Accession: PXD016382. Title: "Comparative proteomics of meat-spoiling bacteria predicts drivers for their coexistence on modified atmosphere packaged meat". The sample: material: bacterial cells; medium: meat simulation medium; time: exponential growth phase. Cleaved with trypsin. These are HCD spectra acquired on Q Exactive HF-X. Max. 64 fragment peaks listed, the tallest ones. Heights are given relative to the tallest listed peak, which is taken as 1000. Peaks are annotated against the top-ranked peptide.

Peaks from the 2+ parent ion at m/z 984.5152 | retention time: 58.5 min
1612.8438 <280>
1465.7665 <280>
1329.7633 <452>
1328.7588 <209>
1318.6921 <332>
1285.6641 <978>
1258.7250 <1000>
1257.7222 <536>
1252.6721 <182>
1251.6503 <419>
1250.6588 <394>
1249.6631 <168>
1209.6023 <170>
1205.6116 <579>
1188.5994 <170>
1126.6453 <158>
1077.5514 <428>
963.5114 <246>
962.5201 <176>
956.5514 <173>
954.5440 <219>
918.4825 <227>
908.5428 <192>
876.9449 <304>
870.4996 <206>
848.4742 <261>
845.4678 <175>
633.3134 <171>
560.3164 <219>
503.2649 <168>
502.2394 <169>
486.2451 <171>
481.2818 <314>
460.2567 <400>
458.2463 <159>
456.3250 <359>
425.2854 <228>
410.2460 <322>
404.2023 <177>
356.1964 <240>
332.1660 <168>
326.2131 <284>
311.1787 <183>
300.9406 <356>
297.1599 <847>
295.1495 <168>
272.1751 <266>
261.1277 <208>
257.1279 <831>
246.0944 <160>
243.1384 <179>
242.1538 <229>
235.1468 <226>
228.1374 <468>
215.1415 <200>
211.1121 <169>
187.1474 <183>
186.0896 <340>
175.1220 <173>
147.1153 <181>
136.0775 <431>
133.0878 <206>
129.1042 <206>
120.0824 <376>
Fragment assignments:
175.1220	y1
272.1751	y2
460.2567	y4
848.4742	y8
963.5114	y9
1077.5514	y10
1205.6116	y11
1318.6921	y12
1465.7665	y13
1612.8438	y14
186.0896	b2
257.1279	b3
356.1964	b4
503.2649	b5
486.2451	b5-NH3
633.3134	b6-NH3
120.0824	F immonium
Match: ANAVFFIQNN(+0.98)GFAISTPR, probability 0.65; ANAVFFIQN(+0.98)NGFAISTPR, probability 0.35
Localization is not certain.